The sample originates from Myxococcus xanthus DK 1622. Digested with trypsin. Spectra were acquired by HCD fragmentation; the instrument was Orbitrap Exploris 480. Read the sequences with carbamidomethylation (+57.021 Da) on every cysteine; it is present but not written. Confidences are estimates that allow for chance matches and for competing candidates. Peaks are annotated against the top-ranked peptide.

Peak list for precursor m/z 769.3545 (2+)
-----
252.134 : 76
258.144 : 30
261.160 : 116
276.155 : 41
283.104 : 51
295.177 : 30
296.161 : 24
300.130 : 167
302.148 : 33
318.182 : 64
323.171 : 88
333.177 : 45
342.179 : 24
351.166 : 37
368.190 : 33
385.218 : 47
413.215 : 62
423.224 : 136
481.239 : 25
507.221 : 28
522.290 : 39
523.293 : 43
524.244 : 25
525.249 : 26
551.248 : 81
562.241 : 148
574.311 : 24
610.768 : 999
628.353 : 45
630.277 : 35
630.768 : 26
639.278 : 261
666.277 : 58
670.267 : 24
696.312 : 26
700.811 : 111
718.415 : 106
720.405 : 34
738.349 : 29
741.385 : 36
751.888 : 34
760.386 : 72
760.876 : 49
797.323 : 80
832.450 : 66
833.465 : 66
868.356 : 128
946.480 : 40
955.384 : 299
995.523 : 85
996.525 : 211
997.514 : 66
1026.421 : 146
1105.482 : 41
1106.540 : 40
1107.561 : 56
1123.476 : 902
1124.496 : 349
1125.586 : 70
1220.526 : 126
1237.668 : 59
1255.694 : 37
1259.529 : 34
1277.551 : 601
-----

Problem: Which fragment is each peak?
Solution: 276.155 = y2 | 333.177 = y3 | 551.248 = y5 | 666.277 = y6 | 797.323 = y7 | 868.356 = y8 | 955.384 = y9 | 1026.421 = y10 | 1123.476 = y11 | 562.241 = y11++ | 1220.526 = y12 | 610.768 = y12++ | 1277.551 = y13 | 639.278 = y13++ | 261.160 = b2 | 318.182 = b3 | 258.144 = y2-H2O | 1259.529 = y13-H2O | 630.277 = y13-H2O++ | 630.768 = y13-NH3++ | 252.134 = int(GPP) | 323.171 = int(GPPA)

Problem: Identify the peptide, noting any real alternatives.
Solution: FIGPPASAMDSMGEK (prob. 99%)

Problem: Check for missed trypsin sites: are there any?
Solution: None.

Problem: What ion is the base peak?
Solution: m/z 610.768 = y12++; the last 12 residues (PPASAMDSMGEK), charge 2+.

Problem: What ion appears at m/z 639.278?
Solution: At m/z 639.278 the ion is y13++, which denotes the last 13 residues (GPPASAMDSMGEK), charge 2+.

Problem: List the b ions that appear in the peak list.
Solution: b2 and b3.